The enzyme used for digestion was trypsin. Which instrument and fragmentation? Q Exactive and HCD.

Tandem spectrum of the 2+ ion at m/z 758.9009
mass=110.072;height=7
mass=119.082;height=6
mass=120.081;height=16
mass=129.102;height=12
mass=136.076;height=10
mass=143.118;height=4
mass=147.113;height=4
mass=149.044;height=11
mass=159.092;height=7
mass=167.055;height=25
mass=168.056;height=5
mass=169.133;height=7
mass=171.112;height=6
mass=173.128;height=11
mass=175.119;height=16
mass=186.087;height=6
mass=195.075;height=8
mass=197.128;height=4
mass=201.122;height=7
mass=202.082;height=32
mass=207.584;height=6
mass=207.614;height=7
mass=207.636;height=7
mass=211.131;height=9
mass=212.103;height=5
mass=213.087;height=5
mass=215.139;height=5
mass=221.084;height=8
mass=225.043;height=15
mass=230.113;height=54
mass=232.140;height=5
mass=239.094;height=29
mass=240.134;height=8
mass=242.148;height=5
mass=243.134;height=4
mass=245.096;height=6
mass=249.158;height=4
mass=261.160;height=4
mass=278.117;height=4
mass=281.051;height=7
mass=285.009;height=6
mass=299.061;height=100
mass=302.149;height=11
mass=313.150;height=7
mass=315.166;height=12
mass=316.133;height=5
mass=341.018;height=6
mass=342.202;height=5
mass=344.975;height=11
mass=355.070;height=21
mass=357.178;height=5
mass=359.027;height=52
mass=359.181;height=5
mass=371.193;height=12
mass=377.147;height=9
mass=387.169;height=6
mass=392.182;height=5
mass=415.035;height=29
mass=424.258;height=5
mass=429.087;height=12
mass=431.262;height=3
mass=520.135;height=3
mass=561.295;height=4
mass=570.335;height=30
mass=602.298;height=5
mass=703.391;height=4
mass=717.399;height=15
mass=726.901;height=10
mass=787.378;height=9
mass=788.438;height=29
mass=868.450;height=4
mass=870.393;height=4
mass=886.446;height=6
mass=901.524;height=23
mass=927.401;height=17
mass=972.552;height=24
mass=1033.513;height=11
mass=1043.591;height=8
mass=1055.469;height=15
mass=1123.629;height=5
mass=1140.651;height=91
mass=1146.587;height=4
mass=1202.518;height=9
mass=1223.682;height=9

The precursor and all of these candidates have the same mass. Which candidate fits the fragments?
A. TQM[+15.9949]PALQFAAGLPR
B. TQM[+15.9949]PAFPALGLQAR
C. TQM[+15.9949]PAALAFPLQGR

It's C: TQM[+15.9949]PAALAFPLQGR.

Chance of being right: 99%
Marked peaks: imm F = 120.081 | y1+ = 175.119 | b2-H2O+ = 212.103 | b2-NH3+ = 213.087 | b2+ = 230.113 | y2+ = 232.140 | internal PAA = 240.134 | b3-CH4SO+ = 313.150 | internal M[+15.9949]PA = 316.133 | b3+ = 377.147 | internal M[+15.9949]PAA = 387.169 | y5+ = 570.335 | y6+ = 717.399 | prec-CH4SO++ = 726.901 | y7+ = 788.438 | y8+ = 901.524 | y9+ = 972.552 | y10+ = 1043.591 | y11-NH3+ = 1123.629 | y11+ = 1140.651 | y12-CH4SO+ = 1223.682